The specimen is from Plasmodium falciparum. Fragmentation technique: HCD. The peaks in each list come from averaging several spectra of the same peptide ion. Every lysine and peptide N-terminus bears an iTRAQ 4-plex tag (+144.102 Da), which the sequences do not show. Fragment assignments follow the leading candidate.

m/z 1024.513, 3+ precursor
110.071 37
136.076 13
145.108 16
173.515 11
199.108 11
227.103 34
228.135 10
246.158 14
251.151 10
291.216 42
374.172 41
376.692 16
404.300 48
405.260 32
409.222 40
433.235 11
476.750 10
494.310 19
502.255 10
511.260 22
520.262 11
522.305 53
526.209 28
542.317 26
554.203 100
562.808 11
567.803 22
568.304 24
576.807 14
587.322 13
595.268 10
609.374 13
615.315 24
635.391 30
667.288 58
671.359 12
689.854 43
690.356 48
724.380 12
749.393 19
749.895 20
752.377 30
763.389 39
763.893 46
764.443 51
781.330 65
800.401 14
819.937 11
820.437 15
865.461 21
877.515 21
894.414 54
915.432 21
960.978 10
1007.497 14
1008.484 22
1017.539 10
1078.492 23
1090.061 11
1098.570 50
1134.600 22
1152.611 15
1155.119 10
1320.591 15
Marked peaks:
110.071: immonium H
136.076: immonium Y
145.108: cleaved tag
291.216: y(1)
374.172: internal PEF
376.692: b(4)++
405.260: y(2)
433.235: b(5)++
476.750: b(6)++
511.260: b(7)-H2O++
520.262: b(7)++
542.317: y(3)
567.803: b(8)-H2O++
568.304: b(8)-H2O++ 13C
576.807: b(8)++
587.322: a(3)
595.268: y(8)-NH3++
615.315: b(3)
671.359: y(4)
689.854: b(10)++
690.356: b(10)++ 13C
724.380: a(4)
752.377: b(4)
763.389: b(11)++
763.893: b(11)++ 13C
800.401: y(5)
819.937: b(12)++
820.437: b(12)++ 13C
865.461: b(5)
915.432: y(6)
1008.484: y(15)-NH3++
1078.492: y(7)
1134.600: b(8)-H2O
1152.611: b(8)
1320.591: y(9)
Call: WFHHISSLPEFILNQYDEEHNK, 99%
Formula: C137[13C]6H203N35[15N]2O39 | Calculated mass: 3070.5181 Da | Backbone bonds with an ion: 17 of 21